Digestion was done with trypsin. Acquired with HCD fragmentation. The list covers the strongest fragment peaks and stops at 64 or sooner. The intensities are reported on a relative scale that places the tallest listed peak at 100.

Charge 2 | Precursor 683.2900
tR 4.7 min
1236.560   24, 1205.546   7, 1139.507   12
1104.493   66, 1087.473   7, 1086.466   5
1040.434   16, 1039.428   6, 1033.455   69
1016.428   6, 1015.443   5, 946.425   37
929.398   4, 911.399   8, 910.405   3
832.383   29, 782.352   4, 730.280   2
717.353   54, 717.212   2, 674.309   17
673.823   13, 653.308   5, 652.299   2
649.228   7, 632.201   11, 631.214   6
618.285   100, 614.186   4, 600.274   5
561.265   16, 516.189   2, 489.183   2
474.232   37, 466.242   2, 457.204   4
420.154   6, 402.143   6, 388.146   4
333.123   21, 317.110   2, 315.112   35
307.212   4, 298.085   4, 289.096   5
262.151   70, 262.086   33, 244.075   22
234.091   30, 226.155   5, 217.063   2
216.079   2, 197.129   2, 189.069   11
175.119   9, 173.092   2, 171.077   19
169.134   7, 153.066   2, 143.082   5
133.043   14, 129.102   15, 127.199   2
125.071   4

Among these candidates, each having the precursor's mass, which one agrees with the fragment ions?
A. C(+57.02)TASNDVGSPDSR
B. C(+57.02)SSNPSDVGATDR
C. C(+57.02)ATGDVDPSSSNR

It's A: C(+57.02)TASNDVGSPDSR. Matched b and y ion counts: 15 for A, 2 for B and 4 for C.

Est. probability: 99%
Identified fragments: 175.119 = y1 | 262.151 = y2 | 474.232 = y4 | 561.265 = y5 | 618.285 = y6 | 717.353 = y7 | 832.383 = y8 | 946.425 = y9 | 1033.455 = y10 | 1104.493 = y11 | 1205.546 = y12 | 262.086 = b2 | 333.123 = b3 | 420.154 = b4 | 649.228 = b6 | 457.204 = y4-NH3 | 600.274 = y6-H2O | 929.398 = y9-NH3 | 1015.443 = y10-H2O | 1016.428 = y10-NH3 | 1087.473 = y11-NH3 | 244.075 = b2-H2O | 315.112 = b3-H2O | 402.143 = b4-H2O | 516.189 = b5-H2O | 631.214 = b6-H2O | 632.201 = b6-NH3 | 730.280 = b7-H2O | 133.043 = a1 | 234.091 = a2 | 173.092 = int. TA | 317.110 = int. SND | 388.146 = int. ASND